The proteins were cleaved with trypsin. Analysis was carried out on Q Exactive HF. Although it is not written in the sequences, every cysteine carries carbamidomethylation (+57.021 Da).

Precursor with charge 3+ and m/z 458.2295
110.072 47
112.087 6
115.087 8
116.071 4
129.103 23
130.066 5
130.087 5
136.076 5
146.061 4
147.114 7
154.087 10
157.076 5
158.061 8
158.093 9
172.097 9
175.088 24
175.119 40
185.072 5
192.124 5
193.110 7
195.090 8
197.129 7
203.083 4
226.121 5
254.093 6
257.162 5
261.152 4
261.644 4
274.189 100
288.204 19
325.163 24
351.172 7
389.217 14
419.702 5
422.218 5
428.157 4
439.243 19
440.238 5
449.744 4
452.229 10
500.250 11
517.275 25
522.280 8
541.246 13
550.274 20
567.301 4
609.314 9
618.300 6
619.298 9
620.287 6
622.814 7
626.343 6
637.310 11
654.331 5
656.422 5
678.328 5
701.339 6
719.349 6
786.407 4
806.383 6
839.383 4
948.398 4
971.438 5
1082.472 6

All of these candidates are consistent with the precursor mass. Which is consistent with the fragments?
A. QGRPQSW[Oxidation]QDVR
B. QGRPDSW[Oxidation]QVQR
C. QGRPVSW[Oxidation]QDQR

Answer: A
Counting the matched b and y ions gives 10 for A, 4 for B and 3 for C.

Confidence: probable, 90%
Peak assignments: 112.087 (Imm-R-NH3) | 158.093 (a2) | 175.119 (y1) | 226.121 (internal PQ) | 257.162 (y2-NH3) | 274.189 (y2) | 325.163 (b3-NH3) | 351.172 (y5-H2O^2+) | 389.217 (y3) | 419.702 (b7-H2O^2+) | 422.218 (b4-NH3) | 439.243 (b4) | 452.229 (prec-H2O^3+) | 500.250 (y4-NH3) | 517.275 (y4) | 541.246 (b9-H2O^2+) | 550.274 (b5-NH3) | 567.301 (b5) | 622.814 (y10^2+) | 626.343 (a6) | 637.310 (b6-NH3) | 654.331 (b6) | 701.339 (y5-H2O) | 719.349 (y5) | 806.383 (y6) | 839.383 (b7-NH3) | 1082.472 (b9-NH3)